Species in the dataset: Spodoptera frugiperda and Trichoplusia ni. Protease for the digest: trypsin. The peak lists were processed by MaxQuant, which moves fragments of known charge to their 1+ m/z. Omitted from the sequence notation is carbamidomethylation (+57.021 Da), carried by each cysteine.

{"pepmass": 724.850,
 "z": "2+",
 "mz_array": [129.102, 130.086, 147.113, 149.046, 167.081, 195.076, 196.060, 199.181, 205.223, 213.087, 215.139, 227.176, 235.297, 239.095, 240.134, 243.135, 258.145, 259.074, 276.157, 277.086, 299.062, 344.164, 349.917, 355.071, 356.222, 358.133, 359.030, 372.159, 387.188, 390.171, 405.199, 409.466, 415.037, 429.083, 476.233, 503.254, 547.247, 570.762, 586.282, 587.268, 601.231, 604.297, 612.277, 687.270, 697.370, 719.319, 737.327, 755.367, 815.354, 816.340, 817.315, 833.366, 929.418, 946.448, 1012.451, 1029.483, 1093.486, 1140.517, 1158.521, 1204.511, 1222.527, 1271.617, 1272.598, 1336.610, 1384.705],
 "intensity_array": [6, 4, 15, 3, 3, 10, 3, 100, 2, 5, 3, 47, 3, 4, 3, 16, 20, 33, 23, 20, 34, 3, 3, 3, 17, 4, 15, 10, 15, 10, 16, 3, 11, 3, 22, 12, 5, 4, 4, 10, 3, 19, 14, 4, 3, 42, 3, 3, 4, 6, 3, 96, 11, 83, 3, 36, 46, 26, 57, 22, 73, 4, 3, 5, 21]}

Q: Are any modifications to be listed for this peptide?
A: Yes. Mods: oxidation on M4.

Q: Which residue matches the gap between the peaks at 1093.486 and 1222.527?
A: Observed 129.041, residue mass 129.043, matched to glutamate (E).

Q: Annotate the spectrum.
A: y1 at 147.113 | y2 at 276.157 | y3 at 405.199 | y4 at 476.233 | y5 at 604.297 | y6 at 719.319 | y7 at 833.366 | y8 at 946.448 | y9 at 1093.486 | y9²⁺ at 547.247 | y10 at 1222.527 | b2 at 227.176 | b3 at 356.222 | b4 at 503.254 | y1-H2O at 129.102 | y1-NH3 at 130.086 | y2-H2O at 258.145 | y3-H2O at 387.188 | y5-H2O at 586.282 | y5-NH3 at 587.268 | y7-H2O at 815.354 | y7-NH3 at 816.340 | y8-NH3 at 929.418 | y9-CH4SO at 1029.483 | y10-H2O at 1204.511 | y11-CH4SO at 1271.617 | a2 at 199.181 | int(LE-CO) at 215.139 | int(LE) at 243.135 | int(EM(ox)-H2O) at 259.074 | int(EM(ox)) at 277.086 | int(LEM(ox)-H2O) at 372.159 | int(LEM(ox)) at 390.171

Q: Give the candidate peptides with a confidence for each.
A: LLEM(ox)LNDQAEEK (very strong, 99%)

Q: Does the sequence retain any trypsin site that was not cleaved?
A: There are none.